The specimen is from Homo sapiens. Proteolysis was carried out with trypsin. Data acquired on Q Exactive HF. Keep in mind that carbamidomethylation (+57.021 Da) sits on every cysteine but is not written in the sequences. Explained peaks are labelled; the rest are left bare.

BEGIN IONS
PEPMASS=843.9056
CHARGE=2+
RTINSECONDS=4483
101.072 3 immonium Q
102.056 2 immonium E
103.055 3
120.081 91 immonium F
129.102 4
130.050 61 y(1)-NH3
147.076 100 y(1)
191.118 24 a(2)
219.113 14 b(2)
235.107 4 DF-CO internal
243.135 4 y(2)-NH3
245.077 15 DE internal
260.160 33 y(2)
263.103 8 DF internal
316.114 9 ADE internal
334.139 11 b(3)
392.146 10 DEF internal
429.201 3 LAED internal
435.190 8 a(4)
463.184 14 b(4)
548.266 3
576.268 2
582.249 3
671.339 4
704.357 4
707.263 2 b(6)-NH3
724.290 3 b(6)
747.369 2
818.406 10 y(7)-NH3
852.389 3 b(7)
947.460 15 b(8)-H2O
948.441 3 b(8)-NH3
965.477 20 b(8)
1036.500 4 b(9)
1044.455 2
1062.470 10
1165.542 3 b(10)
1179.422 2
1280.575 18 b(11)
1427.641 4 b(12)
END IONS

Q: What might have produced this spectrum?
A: FADEFNKLAEDFLQ
Confidence: very high